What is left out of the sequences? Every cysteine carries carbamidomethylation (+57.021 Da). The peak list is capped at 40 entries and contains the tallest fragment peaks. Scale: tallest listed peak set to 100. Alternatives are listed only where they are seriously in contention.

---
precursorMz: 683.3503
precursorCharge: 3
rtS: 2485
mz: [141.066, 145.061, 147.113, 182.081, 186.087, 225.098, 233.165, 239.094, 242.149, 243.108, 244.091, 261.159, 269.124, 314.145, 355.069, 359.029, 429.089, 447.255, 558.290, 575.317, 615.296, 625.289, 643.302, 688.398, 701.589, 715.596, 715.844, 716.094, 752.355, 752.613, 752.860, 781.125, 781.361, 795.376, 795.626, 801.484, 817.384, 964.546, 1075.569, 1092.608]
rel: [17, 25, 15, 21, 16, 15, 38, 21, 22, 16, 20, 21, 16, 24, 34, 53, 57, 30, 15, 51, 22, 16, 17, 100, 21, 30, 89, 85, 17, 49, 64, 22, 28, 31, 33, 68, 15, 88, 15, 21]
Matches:
1) GTQDQIQNAQYLLQNSVK (90%)
PTMs: none | Chemical formula: C87H142N26O31 | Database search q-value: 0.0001 | Protein: Heterogeneous nuclear ribonucleoprotein K (HNRNPK, P61978) | Position in protein: 439-456 | Protein's organism: Homo sapiens | Neutral mass: 2047.029 Da | Cleavage: one end was not made by the enzyme | Order not shown by the fragments: G1-I6, Q7-A9, N15-V17
Marked peaks:
688.40,y6
964.55,y8
801.48,y7
575.32,y5
447.26,y4
314.15,int(QNA)
1092.61,y9
643.30,b6
141.07,b2-H2O
269.12,b3-H2O
625.29,b6-H2O
558.29,y5-NH3
147.11,y1
1075.57,y9-NH3

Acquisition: This one is from Homo sapiens. Proteolysis was carried out with trypsin.